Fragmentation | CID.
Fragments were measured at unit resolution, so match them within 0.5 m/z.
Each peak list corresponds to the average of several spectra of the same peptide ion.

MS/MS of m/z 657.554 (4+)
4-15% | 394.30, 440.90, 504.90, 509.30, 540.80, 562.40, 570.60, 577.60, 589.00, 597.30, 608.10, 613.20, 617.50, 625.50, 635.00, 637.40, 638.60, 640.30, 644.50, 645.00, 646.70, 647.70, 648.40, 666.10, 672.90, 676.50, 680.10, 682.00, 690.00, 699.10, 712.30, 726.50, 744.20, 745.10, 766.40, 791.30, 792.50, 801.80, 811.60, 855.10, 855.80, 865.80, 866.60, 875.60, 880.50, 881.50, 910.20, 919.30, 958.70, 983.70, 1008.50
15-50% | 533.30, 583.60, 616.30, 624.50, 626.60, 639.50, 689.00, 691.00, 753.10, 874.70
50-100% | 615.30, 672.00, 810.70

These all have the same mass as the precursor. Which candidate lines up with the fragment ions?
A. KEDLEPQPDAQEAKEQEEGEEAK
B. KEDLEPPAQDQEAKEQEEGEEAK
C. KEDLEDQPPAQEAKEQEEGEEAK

KEDLEPPAQDQEAKEQEEGEEAK (B). b and y ions matched in the spectrum: 21 for A, 30 for B and 18 for C.

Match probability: 99%
Annotated peaks: b(8)++ = 440.90; b(9)++ = 504.90; y(5) = 533.30; b(10)++ = 562.40; y(15)+++ = 583.60; b(5)-H2O = 597.30; b(5) = 615.30; b(5) isotope = 616.30; y(11)++ = 624.50; b(11)++ = 626.60; y(18)+++ = 672.00; y(12)++ = 689.00; b(12)++ = 691.00; b(6) = 712.30; b(13)++ = 726.50; y(13)++ = 753.10; y(7) = 791.30; y(14)++ = 810.70; b(15)++ = 855.10; y(15)++ = 874.70; b(8) = 880.50; b(8) isotope = 881.50; y(16)++ or b(16)-H2O++ = 910.20; y(8) or b(16)++ = 919.30; y(17)++ = 958.70; b(17)++ = 983.70; b(9) = 1008.50